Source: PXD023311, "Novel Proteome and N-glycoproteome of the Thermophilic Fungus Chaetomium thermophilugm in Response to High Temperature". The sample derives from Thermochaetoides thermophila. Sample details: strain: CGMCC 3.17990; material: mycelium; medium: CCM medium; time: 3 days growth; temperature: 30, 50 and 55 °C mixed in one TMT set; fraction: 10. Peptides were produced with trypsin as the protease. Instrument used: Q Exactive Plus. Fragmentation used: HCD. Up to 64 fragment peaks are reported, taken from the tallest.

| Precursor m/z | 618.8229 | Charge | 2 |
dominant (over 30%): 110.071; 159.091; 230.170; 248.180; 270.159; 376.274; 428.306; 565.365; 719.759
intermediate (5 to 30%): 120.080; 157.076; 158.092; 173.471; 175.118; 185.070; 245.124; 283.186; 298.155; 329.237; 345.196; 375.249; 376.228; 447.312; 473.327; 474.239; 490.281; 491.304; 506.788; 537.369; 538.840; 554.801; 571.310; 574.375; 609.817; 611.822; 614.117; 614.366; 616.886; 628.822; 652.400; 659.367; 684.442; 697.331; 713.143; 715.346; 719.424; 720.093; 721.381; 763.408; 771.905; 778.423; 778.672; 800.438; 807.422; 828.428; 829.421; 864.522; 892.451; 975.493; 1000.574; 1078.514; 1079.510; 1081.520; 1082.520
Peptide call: [TMT6plex]-DEGPSLFSR
Confidence in the match: 0.90
Modified residues: a TMT 6/10/11-plex tag on the N-terminus; Theoretical neutral mass: 1235.6349 Da; Share of listed intensity explained: 21%
Ions assigned: 175.12: y1, 763.41: y7, 892.45: y8, 345.20: b1, 474.24: b2, 715.35: b5, 828.43: b6, 975.49: b7, 158.09: y1-NH3, 245.12: y2-NH3, 697.33: b5-H2O, 800.44: a6, 609.82: parent-H2O²⁺, 120.08: immonium F, 230.17: tag ion